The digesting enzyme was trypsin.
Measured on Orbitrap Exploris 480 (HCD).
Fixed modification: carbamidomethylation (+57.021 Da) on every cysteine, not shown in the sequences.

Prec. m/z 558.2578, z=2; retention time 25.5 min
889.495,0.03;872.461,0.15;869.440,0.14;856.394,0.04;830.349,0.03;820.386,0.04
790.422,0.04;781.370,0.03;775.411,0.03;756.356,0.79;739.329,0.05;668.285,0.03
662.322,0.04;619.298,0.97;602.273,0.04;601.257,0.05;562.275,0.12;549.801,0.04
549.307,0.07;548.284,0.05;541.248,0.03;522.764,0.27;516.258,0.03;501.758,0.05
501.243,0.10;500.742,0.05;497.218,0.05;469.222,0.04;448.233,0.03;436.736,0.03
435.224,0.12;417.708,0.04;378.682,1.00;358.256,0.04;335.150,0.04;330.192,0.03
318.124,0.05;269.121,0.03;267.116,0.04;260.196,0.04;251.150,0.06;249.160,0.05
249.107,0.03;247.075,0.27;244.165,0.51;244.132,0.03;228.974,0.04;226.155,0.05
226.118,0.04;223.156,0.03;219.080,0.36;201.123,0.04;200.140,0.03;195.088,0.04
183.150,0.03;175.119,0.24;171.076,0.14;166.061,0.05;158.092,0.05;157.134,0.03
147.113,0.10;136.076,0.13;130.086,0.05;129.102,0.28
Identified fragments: 158.092 is y(1)-NH3, 175.119 is y(1), 195.088 is internal HG, 219.080 is a(2), 223.156 is internal IH-CO, 247.075 is b(2), 251.150 is internal IH, 318.124 is y(2)-NH3, 335.150 is y(2), 378.682 is y(6)^2+, 435.224 is y(7)^2+, 448.233 is y(3), 469.222 is a(4), 497.218 is b(4), 500.742 is y(8)^2+, 562.275 is y(4), 602.273 is y(5)-NH3, 619.298 is y(5), 668.285 is b(6), 739.329 is y(6)-NH3, 756.356 is y(6), 781.370 is b(7), 869.440 is y(7)
Peptide: DMIHGNICR 99%
Modifications: only the fixed ones
Calculated monoisotopic mass: 1114.5012 Da
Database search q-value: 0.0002
Neutral mass: 1114.501 Da
Order not shown by the fragments: none